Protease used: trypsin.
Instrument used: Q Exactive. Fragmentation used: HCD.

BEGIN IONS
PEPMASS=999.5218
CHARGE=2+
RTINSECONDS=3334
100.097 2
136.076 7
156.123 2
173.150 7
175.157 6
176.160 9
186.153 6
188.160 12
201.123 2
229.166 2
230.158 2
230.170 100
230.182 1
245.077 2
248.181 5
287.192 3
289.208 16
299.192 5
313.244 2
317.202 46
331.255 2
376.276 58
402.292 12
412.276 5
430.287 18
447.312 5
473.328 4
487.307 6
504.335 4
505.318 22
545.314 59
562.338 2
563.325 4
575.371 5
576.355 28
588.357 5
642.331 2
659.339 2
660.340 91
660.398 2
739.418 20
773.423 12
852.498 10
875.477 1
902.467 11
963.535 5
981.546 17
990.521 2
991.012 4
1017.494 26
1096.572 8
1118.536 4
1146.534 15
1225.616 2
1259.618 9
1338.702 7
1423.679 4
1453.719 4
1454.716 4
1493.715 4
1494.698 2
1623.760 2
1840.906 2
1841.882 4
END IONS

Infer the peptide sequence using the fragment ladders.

From precursor m/z 999.5218 and charge 2+, the neutral mass comes to 1997.029 Da.

y ions, from the C-terminus, starting at water plus a proton (19.018):
y1 376.276: +357.258 = K(+229.16)
y2 505.318: +129.042 = a mass that would fit E
y3 576.355: +71.037 = A
y4 739.418: +163.063 = Y
y5 852.498: +113.080 = L/I
y6 981.546: +129.048 = E
y7 1096.572: +115.026 = D
y8 1225.616: +129.044 = E
y9 1338.702: +113.086 = L/I
y10 1453.719: +115.017 = D
How far from the last y ion to MH+? 544.32 = a gap, left open

With a proton (1.007) as the starting point, the b ladder from the N-terminus reads:
b1 317.202: +316.195 = S with the terminal +229.16
b2 430.287: +113.085 = L/I
b3 545.314: +115.027 = D
b4 660.340: +115.026 = D
b5 773.423: +113.083 = L/I
b6 902.467: +129.044 = E
b7 1017.494: +115.027 = D
b8 1146.534: +129.040 = E
b9 1259.618: +113.084 = L/I
b11 1493.715: +234.097 = a gap that may be A + Y, or F + S, or H + P (this step gives no order)
From the end of the b ladder to the whole peptide (MH+, less water): 486.31 = a gap that may be E + K(+229.16) (this step gives no order)

Sequence with mass gaps: [TMT6plex]-SLDDLEDELYA[129.042 Da]K[TMT6plex]. L = Leu or Ile.

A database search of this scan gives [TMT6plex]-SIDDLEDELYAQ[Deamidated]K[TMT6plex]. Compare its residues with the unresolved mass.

129.042: Q[Deamidated], 129.043 by calculation
Peptide mass: 1997.025 Da (calculated).

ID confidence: 0.95
Annotation: 136.076 = imm Y | 230.170 = tag ion | 245.077 = internal ED | 289.208 = a1 | 317.202 = b1 | 376.276 = y1 | 402.292 = a2 | 412.276 = b2-H2O | 430.287 = b2 | 487.307 = y2-H2O | 505.318 = y2 | 545.314 = b3 | 576.355 = y3 | 642.331 = b4-H2O | 660.340 = b4 | 739.418 = y4 | 773.423 = b5 | 852.498 = y5 | 902.467 = b6 | 963.535 = y6-H2O | 981.546 = y6 | 990.521 = parent-H2O^2+ | 991.012 = parent-NH3^2+ | 1017.494 = b7 | 1096.572 = y7 | 1118.536 = a8 | 1146.534 = b8 | 1225.616 = y8 | 1259.618 = b9 | 1338.702 = y9 | 1453.719 = y10 | 1454.716 = y10 M+1 | 1493.715 = b11